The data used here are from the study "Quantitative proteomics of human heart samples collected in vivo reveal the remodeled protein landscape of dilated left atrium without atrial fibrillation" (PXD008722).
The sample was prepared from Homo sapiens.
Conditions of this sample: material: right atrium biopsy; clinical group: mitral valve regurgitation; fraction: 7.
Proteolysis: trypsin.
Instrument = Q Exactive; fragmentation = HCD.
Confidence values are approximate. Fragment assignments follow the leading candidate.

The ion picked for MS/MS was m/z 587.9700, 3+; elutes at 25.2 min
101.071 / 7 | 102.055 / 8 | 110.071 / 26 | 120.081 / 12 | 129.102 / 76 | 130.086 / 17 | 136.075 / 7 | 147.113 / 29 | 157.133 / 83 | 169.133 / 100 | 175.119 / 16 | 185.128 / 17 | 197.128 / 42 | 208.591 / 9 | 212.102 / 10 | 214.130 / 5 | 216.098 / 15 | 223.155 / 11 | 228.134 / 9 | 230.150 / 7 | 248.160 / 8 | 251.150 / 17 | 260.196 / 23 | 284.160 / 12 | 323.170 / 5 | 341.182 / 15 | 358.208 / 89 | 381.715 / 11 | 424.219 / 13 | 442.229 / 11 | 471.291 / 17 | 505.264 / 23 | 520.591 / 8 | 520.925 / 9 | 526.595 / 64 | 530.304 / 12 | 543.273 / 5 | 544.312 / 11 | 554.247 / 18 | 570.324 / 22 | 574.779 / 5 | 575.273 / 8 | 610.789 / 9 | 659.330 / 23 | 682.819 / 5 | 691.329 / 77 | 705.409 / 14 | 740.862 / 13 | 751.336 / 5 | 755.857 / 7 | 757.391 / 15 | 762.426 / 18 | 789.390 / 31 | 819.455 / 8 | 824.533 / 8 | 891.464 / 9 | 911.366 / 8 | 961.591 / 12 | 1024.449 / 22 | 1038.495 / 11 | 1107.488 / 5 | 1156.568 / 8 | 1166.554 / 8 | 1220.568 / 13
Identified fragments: 147.113 (y1 +K), 358.208 (y3 +PN), 471.291 (y4 +L), 705.409 (y6 +PH), 762.426 (y7 +G), 381.715 (y7++), 891.464 (y8 +E), 1038.495 (y9 +M[Oxidation]), 1166.554 (y10 +Q), 691.329 (y12++ +SQ), 740.862 (y13++ +V), 789.390 (y14++ +P), 526.595 (y14+++), 185.128 (b2 +AI), 129.102 (y1-H2O), 130.086 (y1-NH3), 341.182 (y3-NH3), 574.779 (y10-H2O++), 575.273 (y10-NH3++), 659.330 (y12-CH4SO++), 682.819 (y12-NH3++), 757.391 (y14-CH4SO++), 157.133 (a2), 169.133 (int(PV-CO)), 197.128 (int(PV)), 212.102 (int(PN)), 216.098 (int(SQ)), 223.155 (int(HL-CO)), 251.150 (int(HL)), 284.160 (int(PVS)), 101.071 (Q immonium), 102.055 (E immonium), 110.071 (H immonium)
Peptide call: AIPVSQQM[Oxidation]EGPHLPNK - 0.99
Mods: oxidation on M8
Formula: C76H124N22O24S
Monoisotopic mass: 1760.8880 Da
Intensity explained: 73%
Cleavages seen: 11 of 15
From protein: Calpastatin (CAST, P20810)
Location: 8-23
Protein's organism: Homo sapiens
Residues whose order the peaks leave open: A1-I2, S5-Q6, P11-H12, P14-N15